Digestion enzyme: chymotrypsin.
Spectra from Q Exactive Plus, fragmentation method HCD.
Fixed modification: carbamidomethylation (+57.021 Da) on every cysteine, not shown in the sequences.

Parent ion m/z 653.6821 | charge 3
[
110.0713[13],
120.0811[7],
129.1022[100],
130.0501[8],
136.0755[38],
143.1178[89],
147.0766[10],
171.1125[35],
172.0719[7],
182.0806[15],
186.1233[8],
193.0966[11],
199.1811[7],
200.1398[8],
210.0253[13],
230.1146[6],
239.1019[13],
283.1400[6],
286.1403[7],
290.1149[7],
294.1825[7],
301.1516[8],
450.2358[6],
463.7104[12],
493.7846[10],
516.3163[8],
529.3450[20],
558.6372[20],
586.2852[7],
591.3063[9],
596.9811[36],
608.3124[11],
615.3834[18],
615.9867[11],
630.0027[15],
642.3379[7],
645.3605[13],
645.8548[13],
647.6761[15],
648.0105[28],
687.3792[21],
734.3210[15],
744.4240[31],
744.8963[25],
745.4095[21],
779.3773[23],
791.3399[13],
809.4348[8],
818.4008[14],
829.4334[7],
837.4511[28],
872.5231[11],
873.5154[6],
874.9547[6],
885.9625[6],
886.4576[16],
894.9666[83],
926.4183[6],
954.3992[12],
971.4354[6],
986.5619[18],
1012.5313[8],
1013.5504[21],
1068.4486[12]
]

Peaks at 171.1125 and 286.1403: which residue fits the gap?
It works out to 115.0278, which fits aspartate (D) (residue mass 115.0269).

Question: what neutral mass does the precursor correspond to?
1958.024 Da; that is (m/z − 1.00728) times 3.

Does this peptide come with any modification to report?
No.

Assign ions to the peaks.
{"y4+": 516.3163, "y5+": 615.3834, "y6+": 744.4240, "y7+": 872.5231, "y8+": 986.5619, "y8++": 493.7846, "y11++": 687.3792, "y12++": 744.8963, "y14++": 837.4511, "y14+++": 558.6372, "y15++": 894.9666, "y15+++": 596.9811, "y16+++": 630.0027, "b2+": 171.1125, "b3+": 286.1403, "b6+": 586.2852, "b11++": 608.3124, "y15-H2O++": 885.9625, "y15-NH3++": 886.4576, "a2+": 143.1178, "prec-H2O+++": 647.6761, "prec-NH3+++": 648.0105, "internal GK": 186.1233, "internal DGK": 301.1516}

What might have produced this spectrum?
1. AVDGKDCKVNKEVERVL (almost certain)